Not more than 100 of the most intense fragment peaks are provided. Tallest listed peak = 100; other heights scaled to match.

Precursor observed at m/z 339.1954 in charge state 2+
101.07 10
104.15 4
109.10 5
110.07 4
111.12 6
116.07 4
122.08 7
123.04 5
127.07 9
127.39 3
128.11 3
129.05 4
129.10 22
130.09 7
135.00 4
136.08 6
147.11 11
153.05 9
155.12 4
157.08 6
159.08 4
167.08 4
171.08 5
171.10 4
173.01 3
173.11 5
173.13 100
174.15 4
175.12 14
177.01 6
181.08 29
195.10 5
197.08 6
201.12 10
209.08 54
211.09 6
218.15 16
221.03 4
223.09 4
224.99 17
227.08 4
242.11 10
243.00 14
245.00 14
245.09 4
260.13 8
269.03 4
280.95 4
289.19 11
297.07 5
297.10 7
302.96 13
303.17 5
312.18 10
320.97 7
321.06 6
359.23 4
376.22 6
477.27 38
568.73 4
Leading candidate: TVTSAAK (firm)
Mods: none
Molecular formula: C28H52N8O11
Calculated monoisotopic mass: 676.3756 Da
Mass error: +1.0 ppm
Share of listed intensity explained: 39%
Backbone bonds with an ion: 5 of 6
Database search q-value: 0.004
Source protein: Leucine-rich repeat-containing protein DDB_G0290503 isoform X1 (LOC106569441, A0ABM3CUI0)
Species: Salmo salar
Observed mass: 676.376 Da
Order not shown by the fragments: T1-V2
Labelled peaks:
ion	m/z
y1	147.11
y2	218.15
y3	289.19
y4	376.22
y5	477.27
b2	201.12
y1-18	129.10
y1-17	130.09
a2	173.13
TSA-18 internal	242.11
TSA internal	260.13

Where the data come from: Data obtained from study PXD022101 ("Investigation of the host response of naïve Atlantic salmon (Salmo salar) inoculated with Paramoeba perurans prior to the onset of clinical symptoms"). The sample under study is from Salmo salar. The sample: material: blood serum. Peptides were generated by digestion with trypsin. Spectra from Q Exactive, fragmentation method HCD.